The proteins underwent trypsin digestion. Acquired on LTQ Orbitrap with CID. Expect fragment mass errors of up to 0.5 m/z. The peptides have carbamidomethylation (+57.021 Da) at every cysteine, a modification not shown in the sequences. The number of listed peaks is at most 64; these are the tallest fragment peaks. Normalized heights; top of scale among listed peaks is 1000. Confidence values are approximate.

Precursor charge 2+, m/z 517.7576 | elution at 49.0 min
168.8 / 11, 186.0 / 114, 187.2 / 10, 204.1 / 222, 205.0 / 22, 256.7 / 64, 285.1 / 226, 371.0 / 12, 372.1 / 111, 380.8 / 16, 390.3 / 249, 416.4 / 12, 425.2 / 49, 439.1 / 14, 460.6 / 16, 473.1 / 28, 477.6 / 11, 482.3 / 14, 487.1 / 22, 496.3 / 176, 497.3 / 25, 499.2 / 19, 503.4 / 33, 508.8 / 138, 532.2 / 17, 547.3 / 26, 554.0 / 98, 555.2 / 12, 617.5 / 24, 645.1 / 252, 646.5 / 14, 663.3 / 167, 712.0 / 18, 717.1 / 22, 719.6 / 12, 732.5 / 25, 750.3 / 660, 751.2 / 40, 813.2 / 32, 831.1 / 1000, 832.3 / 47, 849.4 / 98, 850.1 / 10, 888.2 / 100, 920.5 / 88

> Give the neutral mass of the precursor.
With 1.00728 as the proton mass, (m/z − 1.00728) × 2 = 1033.501 Da.

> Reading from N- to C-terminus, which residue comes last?
Residue: lysine (K).

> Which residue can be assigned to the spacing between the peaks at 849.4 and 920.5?
Gap of 71.1 observed, consistent with residue mass 71.0 for alanine (A).

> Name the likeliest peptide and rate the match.
[Carbamyl]-AAVSCLWGK, fairly high, 90%

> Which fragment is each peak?
204.1 is y2, 390.3 is y3, 503.4 is y4, 663.3 is y5, 750.3 is y6, 849.4 is y7, 425.2 is y7++, 920.5 is y8, 186.0 is b2, 285.1 is b3, 532.2 is b5, 888.2 is b8, 813.2 is b7-H2O, 372.1 is b4 or y3-H2O, 508.8 is p-H2O++, 751.2 is y6 isotope